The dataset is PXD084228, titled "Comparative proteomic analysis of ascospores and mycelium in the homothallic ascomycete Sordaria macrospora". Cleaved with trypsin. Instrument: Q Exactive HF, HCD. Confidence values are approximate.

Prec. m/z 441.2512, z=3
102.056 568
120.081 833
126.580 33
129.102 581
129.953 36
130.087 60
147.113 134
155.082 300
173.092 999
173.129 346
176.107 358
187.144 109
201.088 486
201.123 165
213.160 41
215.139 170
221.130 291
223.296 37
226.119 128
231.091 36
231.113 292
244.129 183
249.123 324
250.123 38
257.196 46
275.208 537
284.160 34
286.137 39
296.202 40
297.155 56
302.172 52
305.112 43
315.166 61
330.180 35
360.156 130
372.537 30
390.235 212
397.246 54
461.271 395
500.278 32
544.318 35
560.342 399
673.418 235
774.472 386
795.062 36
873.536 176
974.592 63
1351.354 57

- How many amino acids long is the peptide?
  The peptide is 12 residues long.

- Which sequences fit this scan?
  AEFTVTLVADKK (confidence 99%)

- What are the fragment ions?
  [(147.11, "y1"), (275.21, "y2"), (390.24, "y3"), (461.27, "y4"), (560.34, "y5"), (673.42, "y6"), (774.47, "y7"), (873.54, "y8"), (974.59, "y9"), (201.09, "b2"), (129.10, "y1-H2O"), (130.09, "y1-NH3"), (257.20, "y2-H2O"), (173.09, "a2"), (173.13, "internal TV-CO"), (187.14, "internal TL-CO"), (201.12, "internal TV"), (213.16, "internal LV"), (215.14, "internal TL"), (221.13, "internal FT-CO"), (231.11, "internal FT-H2O"), (244.13, "internal DK"), (249.12, "internal FT"), (284.16, "internal TVT-H2O"), (286.14, "internal VAD"), (302.17, "internal TVT"), (315.17, "internal ADK"), (102.06, "imm. E"), (120.08, "imm. F")]